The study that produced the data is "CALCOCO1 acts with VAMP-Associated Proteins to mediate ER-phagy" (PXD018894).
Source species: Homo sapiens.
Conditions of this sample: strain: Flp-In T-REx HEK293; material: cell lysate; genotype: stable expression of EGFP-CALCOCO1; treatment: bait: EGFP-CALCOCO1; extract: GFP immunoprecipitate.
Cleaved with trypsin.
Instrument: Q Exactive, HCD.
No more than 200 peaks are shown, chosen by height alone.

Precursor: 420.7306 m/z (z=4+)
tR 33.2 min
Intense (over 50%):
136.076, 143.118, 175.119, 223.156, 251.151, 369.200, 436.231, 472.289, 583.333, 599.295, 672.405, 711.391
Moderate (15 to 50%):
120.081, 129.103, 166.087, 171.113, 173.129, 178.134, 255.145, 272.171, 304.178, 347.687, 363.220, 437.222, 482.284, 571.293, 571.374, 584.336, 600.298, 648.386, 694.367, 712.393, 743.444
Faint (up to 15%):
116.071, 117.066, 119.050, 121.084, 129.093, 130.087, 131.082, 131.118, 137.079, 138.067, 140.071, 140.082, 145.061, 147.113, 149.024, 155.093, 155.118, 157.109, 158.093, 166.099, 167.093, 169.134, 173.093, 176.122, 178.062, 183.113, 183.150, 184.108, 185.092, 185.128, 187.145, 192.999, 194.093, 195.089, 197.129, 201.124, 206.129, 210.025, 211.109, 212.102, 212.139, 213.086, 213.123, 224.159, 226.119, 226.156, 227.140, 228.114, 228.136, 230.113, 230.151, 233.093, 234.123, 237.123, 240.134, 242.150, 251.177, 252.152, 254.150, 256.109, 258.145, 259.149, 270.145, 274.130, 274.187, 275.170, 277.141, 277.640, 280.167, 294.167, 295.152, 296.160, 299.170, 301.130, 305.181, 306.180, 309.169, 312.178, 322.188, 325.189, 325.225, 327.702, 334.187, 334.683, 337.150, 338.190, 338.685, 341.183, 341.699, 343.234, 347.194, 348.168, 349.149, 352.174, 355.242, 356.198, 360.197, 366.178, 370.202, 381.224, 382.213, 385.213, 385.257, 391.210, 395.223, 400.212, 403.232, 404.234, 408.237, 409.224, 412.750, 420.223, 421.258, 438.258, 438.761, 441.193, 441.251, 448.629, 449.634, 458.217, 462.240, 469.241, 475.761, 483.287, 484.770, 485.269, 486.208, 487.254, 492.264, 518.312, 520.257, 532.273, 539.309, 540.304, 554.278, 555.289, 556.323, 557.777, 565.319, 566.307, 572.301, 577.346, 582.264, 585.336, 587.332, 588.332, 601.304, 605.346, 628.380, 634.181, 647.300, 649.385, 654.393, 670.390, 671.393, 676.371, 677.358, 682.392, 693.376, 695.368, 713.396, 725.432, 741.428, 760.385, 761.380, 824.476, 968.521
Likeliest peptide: HIANYISGIQTIGHR, 0.99
Modifications: none
Chemical formula: C74H118N24O21
Calculated mass: 1678.8903 Da
Precursor error: +1.8 ppm
Intensity explained: 58%
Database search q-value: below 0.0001
Protein: Splicing factor 3B subunit 3 (SF3B3, Q15393)
What each peak is:
175.119 y1
312.178 y2
369.200 y3
482.284 y4
583.333 y5
711.391 y6
356.198 y6 2+
824.476 y7
441.251 y8 2+
968.521 y9
484.770 y9 2+
251.151 b2
322.188 b3
436.231 b4
599.295 b5
400.212 b7 2+
157.109 y1-H2O
158.093 y1-NH3
294.167 y2-H2O
295.152 y2-NH3
352.174 y3-NH3
565.319 y5-H2O
566.307 y5-NH3
693.376 y6-H2O
347.194 y6-H2O 2+
475.761 y9-H2O 2+
304.178 b3-H2O
582.264 b5-NH3
694.367 b6-H2O
347.687 b6-H2O 2+
223.156 a2
408.237 a4
117.066 internal-SG-CO
143.118 internal-GI-CO
145.061 internal-SG
167.093 internal-GH-CO
171.113 internal-GI
173.129 internal-IS-CO
183.113 internal-IS-H2O
185.128 internal-IA
195.089 internal-GH
201.124 internal-IS
212.102 internal-QT-H2O
230.113 internal-QT
240.134 internal-ISG-H2O
242.150 internal-IQ
258.145 internal-ISG
299.170 internal-IAN
349.149 internal-ANY
136.076 Y immonium
137.079 Y immonium iso1
176.122 y1 iso1
224.159 a2 iso1
252.152 b2 iso1
259.149 internal-ISG iso1
305.181 b3-H2O iso1
370.202 y3 iso1
483.287 y4 iso1
485.269 y9 2+ iso1
584.336 y5 iso1
585.336 y5 iso2
600.298 b5 iso1
601.304 b5 iso2
695.368 b6-H2O iso1
712.393 y6 iso1
713.396 y6 iso2